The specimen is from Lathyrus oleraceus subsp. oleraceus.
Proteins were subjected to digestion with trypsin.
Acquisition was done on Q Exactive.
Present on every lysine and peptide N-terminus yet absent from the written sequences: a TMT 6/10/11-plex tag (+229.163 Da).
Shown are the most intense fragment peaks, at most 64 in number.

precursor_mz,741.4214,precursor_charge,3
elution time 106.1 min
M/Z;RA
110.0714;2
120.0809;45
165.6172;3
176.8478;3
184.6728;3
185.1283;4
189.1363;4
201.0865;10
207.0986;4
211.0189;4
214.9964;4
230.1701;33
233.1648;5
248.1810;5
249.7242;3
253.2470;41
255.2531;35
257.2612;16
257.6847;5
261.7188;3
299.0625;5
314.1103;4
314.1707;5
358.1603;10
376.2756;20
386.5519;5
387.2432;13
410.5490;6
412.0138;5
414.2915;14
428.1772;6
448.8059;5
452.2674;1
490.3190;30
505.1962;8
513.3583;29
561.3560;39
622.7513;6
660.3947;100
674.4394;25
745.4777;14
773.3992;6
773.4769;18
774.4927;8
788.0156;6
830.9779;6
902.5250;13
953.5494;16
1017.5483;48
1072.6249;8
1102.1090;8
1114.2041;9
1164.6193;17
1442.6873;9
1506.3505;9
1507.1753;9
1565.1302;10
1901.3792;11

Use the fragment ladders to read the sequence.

The precursor ion (m/z 741.4214, charge 3+) has a neutral mass of 2221.242 Da.

Here is the y series, read from the C-terminus and starting from water plus a proton (19.018):
y1 376.2756: +357.2578 = K(+229.16)
y2 490.3190: +114.0434 = N
y3 561.3560: +71.0370 = A
y4 674.4394: +113.0834 = L/I
y5 745.4777: +71.0383 = A
MH+ - last y ion: 1476.77 = a gap, not read here

b ladder (N-terminus first), start = proton (1.007):
b2 414.2915: +413.2842 = a gap consistent with A + L/I, after taking off the terminal +229.16
b3 513.3583: +99.0668 = V
b4 660.3947: +147.0364 = M(+15.99)
b5 773.4769: +113.0822 = L/I
b6 902.5250: +129.0481 = E
b7 1017.5483: +115.0233 = D
b8 1164.6193: +147.0710 = F

From b 1164.6193, y 745.4777 and the neutral mass: 313.16 = a gap, not read here

From these steps alone: [413.2842]VM(ox)LEDF[313.16]ALANK. L is written for L/I.

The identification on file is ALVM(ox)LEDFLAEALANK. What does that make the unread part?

413.2842: (tmt)-AL, 413.284 by calculation
313.16: LAE, 313.164 by calculation
Peptide mass: 2221.243 Da (calculated).

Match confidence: 0.99
Fragment matches:
b4+ 660.39
b7+ 1017.55
imm. F 120.08
y3+ 561.36
intact tag 230.17
y2+ 490.32
b3+ 513.36
y4+ 674.44
y1+ 376.28
b5+ 773.48
b8+ 1164.62
b7-CH4SO+ 953.55
y5+ 745.48
b2+ 414.29
b6+ 902.53
AE internal 201.09
LED internal 358.16
M(ox)LED internal 505.20
LAE internal 314.17
LA internal 185.13